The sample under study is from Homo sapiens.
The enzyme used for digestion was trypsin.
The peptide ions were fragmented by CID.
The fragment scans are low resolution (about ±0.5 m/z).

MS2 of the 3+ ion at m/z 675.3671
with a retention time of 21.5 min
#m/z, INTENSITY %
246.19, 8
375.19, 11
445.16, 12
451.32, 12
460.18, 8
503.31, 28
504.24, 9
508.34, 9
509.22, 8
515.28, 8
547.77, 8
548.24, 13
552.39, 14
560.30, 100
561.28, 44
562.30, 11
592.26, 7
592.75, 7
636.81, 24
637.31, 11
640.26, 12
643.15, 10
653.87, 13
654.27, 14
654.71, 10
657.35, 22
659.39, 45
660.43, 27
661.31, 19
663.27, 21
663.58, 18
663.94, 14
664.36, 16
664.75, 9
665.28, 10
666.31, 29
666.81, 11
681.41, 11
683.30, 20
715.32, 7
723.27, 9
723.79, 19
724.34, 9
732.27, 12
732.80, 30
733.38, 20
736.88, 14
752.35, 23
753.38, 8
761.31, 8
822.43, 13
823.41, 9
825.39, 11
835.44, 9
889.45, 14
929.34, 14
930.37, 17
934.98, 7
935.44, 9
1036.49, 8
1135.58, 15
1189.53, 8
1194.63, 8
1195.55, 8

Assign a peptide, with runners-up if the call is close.
[TMTpro]-AEGSSNSVVHAETK[TMTpro] [0.99]

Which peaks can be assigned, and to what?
{"b10++": 636.81, "y4+": 752.35, "b9+": 1135.58, "y5+": 889.45, "y2+": 552.39, "b12++": 736.88, "a6+": 822.43, "y1+": 451.32, "y13++": 825.39, "y3+": 681.41, "y4+ isotope": 753.38, "b8+": 1036.49, "b7-H2O++": 460.18}